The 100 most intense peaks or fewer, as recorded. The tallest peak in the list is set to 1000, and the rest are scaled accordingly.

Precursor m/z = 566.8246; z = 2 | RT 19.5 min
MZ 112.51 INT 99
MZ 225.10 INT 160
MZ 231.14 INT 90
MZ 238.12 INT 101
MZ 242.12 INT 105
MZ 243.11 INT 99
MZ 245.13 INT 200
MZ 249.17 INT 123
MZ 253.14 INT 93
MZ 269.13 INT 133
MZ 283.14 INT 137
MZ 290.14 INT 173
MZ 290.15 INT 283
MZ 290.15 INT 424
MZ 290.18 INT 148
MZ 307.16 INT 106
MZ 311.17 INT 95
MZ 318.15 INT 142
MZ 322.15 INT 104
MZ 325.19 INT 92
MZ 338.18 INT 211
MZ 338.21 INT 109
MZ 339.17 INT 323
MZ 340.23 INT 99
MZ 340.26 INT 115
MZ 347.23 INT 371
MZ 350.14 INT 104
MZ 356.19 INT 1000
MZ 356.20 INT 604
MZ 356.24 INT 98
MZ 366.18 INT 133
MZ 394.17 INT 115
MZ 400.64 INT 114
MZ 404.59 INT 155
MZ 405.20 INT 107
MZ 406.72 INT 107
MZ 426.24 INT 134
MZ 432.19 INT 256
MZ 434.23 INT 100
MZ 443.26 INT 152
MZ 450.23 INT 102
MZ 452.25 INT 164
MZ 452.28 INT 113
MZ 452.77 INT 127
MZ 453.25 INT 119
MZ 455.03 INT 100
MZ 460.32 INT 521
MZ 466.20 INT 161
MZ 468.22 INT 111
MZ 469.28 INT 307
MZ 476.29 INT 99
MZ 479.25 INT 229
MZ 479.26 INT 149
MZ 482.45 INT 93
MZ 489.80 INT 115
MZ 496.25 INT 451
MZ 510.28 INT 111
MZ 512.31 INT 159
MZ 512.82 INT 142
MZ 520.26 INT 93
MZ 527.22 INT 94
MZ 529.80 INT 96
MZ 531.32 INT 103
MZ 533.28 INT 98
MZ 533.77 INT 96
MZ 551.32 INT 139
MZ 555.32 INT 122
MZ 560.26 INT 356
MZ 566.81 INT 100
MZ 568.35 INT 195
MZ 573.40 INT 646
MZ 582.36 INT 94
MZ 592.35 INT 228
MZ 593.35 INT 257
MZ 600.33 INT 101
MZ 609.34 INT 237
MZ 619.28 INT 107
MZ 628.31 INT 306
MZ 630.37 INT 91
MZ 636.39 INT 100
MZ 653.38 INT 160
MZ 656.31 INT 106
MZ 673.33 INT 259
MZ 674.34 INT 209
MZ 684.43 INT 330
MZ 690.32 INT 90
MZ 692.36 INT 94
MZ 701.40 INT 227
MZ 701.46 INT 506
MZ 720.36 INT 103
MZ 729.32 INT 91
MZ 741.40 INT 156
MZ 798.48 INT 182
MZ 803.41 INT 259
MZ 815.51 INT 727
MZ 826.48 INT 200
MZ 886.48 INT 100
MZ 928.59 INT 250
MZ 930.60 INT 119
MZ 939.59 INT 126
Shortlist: {"(+57.02)-M(+15.99)INQLLVTK": "90%"}
Modifications: carbamidomethylation on the N-terminus and oxidation on M1
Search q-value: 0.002
Neutral mass: 1131.635 Da
Residues whose order the peaks leave open: V7-K9
Ions assigned: {"356.19": "int INQ", "815.51": "y7", "573.40": "y5", "460.32": "y4", "701.46": "y6", "290.15": "a2", "347.23": "y3", "560.26": "b4", "684.43": "y6-NH3", "673.33": "b5", "432.19": "b3", "928.59": "y8", "609.34": "b5-CH4SO", "798.48": "y7-NH3", "318.15": "b2", "656.31": "b5-NH3", "231.14": "y2-NH3"}

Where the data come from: Cleaved with trypsin. Data were collected on timsTOF Pro.